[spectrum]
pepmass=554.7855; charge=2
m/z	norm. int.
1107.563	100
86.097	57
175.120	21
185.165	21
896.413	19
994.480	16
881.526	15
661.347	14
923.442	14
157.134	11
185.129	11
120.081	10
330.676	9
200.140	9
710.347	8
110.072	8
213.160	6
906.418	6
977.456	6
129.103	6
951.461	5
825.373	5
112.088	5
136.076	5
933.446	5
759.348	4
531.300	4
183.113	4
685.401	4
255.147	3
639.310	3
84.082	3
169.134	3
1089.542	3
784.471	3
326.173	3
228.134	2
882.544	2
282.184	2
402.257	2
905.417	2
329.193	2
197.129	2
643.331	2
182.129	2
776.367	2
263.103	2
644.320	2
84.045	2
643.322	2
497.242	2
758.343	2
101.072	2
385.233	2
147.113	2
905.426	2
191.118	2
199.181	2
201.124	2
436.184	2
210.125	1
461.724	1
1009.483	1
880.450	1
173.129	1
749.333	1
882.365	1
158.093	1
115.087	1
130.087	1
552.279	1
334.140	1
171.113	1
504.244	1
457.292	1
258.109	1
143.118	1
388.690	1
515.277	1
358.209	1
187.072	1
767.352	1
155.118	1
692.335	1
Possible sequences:
1. VIADASVYDR	0.99
Theoretical neutral mass: 1107.5560 Da | Error: +0.4 ppm | Bonds covered: 6 of 9 | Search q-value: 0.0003 | From protein: NADP-dependent glyceraldehyde-3-phosphate dehydrogenase (gapN, A0ABY3YYS0) | Protein positions: 293-302 | Organism: Streptomyces rimosus | Precursor neutral mass: 1107.556 Da | Residues the ladder does not order: V1-I2, V7-D9
Peak identities: imm. L/I = 86.10, y1 = 175.12, a2 = 185.17, y8 = 896.41, y6 = 710.35, b2 = 213.16, y7 = 825.37, imm. R-NH3 = 112.09, imm. Y = 136.08, y5 = 639.31, y3-NH3 = 436.18, y1-NH3 = 158.09, y4 = 552.28, internal-ADA = 258.11, y6-H2O = 692.34

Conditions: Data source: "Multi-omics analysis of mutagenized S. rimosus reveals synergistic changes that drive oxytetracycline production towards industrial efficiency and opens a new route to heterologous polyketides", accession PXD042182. Organism: Streptomyces rimosus subsp. rimosus. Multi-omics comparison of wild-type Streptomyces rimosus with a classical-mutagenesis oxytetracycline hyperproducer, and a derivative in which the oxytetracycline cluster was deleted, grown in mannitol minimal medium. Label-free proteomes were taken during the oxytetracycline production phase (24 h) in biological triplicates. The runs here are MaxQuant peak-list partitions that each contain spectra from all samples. The sample: material: cells. The protease here was trypsin. The instrument in this experiment was Q Exactive HF. Fragment peaks have been charge-reduced to 1+ wherever their charge could be determined.